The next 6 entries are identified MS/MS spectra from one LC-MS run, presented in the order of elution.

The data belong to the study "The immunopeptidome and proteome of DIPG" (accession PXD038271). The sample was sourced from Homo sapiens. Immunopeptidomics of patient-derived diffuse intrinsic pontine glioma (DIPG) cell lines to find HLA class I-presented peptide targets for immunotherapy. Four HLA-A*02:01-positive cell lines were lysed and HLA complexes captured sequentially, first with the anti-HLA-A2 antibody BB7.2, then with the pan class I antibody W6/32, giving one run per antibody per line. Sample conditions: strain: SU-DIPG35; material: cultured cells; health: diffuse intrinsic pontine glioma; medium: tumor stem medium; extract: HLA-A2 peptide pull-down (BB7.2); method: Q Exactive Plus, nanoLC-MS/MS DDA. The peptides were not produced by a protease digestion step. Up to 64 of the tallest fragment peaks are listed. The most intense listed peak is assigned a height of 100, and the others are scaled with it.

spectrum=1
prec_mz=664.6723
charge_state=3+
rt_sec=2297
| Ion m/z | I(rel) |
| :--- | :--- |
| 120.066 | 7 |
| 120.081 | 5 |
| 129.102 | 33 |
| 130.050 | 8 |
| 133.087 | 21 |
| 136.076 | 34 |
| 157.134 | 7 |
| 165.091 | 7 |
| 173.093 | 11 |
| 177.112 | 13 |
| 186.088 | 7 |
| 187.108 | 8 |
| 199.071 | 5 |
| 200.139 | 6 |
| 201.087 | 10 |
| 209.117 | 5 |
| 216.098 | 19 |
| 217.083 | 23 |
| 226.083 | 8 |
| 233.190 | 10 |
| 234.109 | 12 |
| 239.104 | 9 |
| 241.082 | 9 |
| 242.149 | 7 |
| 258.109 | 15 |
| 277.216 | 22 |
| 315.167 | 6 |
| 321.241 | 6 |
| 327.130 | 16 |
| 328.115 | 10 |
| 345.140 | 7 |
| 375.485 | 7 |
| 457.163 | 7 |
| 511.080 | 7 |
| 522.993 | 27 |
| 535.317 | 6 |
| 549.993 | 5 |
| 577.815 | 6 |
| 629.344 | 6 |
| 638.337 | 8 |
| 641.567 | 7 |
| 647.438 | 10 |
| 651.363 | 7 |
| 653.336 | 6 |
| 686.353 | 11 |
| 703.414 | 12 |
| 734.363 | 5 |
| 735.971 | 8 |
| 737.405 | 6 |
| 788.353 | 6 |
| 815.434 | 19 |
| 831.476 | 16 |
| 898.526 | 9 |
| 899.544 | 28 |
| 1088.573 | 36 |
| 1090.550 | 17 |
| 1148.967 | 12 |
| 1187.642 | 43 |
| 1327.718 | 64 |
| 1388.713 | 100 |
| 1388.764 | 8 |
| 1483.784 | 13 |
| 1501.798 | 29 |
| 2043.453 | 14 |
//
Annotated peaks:
y1 120.066
y2 234.109
b2 201.087
b6 703.414
b7 831.476
b10 1088.573
b11 1187.642
b13 1388.713
b14 1501.798
b15^2 815.434
y2-18 216.098
y2-17 217.083
y3-18 345.140
b13-17^2 686.353
b14-18 1483.784
a2 173.093
internal QG 186.088
internal VS 187.108
internal IQ 242.149
internal QE 258.109
internal SNI 315.167
imm(F) 120.081
Sequences that fit: {"AEKFKVQGEAVSNIQENT": "99%"}
PTMs: none
Error: -0.5 ppm
Backbone bonds with an ion: 10 of 17

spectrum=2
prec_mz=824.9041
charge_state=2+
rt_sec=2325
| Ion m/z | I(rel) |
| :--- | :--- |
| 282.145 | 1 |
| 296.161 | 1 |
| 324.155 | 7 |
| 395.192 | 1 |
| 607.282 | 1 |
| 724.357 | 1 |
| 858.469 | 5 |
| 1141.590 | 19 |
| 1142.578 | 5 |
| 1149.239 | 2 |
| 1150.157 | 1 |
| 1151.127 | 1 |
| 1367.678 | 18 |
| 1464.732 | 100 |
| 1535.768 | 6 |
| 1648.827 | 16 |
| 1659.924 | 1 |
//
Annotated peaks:
y7 858.469
y10 1141.590
y12 1367.678
y13 1464.732
y14 1535.768
b3 282.145
y13-17^2 724.357
precursor 1648.827
internal PPE 324.155
internal APPE 395.192
Sequences that fit: {"[+42.0106]-AAPPEPGEPEERKSL": "90%"}
PTMs: acetylation on the N-terminus
Error: -10.2 ppm
Backbone bonds with an ion: 5 of 14

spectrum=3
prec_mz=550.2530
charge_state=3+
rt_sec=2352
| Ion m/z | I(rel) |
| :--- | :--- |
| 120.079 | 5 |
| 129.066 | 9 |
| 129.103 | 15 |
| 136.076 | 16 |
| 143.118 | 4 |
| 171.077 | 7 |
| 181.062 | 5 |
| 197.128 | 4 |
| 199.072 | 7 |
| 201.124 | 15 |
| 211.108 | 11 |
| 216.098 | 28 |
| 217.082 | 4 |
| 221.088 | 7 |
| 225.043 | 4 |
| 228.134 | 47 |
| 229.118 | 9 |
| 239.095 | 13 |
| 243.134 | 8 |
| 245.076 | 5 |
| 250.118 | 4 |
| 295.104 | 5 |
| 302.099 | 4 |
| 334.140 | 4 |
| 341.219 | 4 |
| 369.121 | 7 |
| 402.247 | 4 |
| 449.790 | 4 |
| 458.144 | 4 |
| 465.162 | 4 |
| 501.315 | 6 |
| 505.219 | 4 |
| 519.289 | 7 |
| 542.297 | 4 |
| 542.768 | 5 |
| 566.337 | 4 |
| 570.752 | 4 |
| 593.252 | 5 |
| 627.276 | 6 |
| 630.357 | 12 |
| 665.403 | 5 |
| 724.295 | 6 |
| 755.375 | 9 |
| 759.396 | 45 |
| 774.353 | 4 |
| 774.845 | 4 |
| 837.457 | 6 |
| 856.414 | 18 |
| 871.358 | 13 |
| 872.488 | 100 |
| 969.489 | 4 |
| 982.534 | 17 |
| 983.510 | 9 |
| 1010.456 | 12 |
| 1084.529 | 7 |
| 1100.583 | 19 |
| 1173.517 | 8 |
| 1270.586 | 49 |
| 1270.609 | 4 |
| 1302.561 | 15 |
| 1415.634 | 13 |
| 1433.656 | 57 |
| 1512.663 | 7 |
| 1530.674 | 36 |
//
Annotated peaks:
y5 627.276
y6 755.375
y7 856.414
y8 969.489
y9 1084.529
y9^2 542.768
y11 1270.586
y12 1433.656
y13^2 774.353
b2 216.098
y2-18 243.134
y12-18 1415.634
y13-17 1530.674
b2-17 199.072
internal GED 302.099
internal YGED 465.162
imm(Y) 136.076
Sequences that fit: {"TNYGEDLTKNHDEL": "99%"}
PTMs: none
Error: -0.3 ppm
Backbone bonds with an ion: 8 of 13

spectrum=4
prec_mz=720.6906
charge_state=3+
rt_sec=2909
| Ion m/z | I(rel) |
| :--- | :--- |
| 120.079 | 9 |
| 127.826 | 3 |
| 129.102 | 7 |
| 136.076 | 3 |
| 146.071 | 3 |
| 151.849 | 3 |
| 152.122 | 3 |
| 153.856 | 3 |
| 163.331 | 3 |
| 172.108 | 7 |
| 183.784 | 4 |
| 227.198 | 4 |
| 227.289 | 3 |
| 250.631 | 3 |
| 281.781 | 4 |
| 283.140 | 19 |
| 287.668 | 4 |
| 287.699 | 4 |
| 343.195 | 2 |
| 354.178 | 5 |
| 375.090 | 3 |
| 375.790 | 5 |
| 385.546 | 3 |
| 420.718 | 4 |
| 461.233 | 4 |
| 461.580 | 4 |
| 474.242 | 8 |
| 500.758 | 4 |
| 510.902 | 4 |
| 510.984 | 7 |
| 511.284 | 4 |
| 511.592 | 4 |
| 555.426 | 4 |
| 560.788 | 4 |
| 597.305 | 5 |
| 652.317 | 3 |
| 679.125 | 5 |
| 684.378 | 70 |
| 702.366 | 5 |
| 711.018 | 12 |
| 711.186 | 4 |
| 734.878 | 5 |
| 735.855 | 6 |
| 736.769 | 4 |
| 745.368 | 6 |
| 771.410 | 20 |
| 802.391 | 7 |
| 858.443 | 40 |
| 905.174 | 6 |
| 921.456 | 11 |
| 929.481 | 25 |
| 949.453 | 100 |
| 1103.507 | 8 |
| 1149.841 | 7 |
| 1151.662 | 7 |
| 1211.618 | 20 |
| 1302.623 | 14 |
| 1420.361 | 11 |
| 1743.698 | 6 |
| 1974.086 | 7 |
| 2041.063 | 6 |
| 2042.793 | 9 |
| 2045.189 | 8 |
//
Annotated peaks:
y5 474.242
y7 684.378
y8 771.410
y9 858.443
y10 929.481
y13 1211.618
b7 745.368
b8 802.391
b9 949.453
b13 1302.623
y9-18^2 420.718
y13-18^2 597.305
y16-18^2 734.878
a9 921.456
internal PGQ 283.140
internal PGQA 354.178
imm(F) 120.079
Sequences that fit: {"SGPFREAGFPGQASSPLGRANG": "90%"}
PTMs: none
Error: -0.4 ppm
Backbone bonds with an ion: 8 of 21

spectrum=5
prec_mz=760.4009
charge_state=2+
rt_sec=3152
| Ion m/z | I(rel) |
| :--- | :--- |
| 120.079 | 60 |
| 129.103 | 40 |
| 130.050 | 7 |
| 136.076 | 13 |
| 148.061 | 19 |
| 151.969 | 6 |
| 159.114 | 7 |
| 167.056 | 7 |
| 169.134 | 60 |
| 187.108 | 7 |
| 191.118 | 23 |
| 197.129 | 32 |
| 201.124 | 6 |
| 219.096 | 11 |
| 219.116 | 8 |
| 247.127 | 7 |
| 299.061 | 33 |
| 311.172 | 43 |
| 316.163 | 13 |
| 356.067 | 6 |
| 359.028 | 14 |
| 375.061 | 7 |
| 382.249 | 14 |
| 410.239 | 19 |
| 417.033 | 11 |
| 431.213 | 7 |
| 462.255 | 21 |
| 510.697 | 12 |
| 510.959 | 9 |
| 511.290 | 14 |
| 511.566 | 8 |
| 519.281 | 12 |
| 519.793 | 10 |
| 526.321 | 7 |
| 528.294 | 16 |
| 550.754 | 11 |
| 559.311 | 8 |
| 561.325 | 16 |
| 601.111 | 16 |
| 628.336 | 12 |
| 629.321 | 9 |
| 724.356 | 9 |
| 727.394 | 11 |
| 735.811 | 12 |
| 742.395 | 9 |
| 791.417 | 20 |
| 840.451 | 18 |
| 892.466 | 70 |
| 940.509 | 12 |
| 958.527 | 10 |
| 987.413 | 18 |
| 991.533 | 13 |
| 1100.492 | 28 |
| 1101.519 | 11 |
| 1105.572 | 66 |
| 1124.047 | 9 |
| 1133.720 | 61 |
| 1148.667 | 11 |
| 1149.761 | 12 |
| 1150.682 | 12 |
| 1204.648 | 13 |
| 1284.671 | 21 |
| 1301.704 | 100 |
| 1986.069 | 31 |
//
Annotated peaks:
y1 148.061
y2 247.127
y4 462.255
y5 561.325
y7 791.417
y8 892.466
y9 991.533
y10 1105.572
y11 1204.648
y12 1301.704
b2 219.116
b3 316.163
b6 628.336
y1-18 130.050
y12-17 1284.671
a2 191.118
internal PVN 311.172
internal PVNV 410.239
internal VTTE 431.213
internal PVNVT 511.290
imm(F) 120.079
Sequences that fit: {"FAPVNVTTEVKSVE": "99%"}
PTMs: none
Error: -3.8 ppm
Backbone bonds with an ion: 10 of 13

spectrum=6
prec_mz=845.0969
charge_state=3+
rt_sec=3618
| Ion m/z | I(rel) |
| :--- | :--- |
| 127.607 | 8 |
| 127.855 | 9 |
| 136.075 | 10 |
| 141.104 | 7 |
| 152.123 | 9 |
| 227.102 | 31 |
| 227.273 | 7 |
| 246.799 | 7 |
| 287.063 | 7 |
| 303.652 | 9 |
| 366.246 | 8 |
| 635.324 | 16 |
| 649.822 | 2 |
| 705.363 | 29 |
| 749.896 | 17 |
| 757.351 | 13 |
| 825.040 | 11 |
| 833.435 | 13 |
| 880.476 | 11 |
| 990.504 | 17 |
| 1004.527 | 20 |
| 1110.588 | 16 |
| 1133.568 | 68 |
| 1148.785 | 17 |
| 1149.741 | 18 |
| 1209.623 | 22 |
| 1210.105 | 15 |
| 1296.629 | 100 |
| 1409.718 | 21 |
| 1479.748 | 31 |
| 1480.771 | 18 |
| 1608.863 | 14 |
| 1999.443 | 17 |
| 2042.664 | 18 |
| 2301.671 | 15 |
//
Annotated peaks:
b5 635.324
b8 1004.527
b9 1133.568
b10 1296.629
b11 1409.718
b11^2 705.363
b12 1480.771
b14^2 833.435
b23^2 1209.623
y2-18 227.102
imm(Y) 136.075
Sequences that fit: {"[+42.0106]-ADLHRQLQEYLAQGKAGGPAAAEP": "90%"}
PTMs: acetylation on the N-terminus
Error: -1.3 ppm
Backbone bonds with an ion: 8 of 23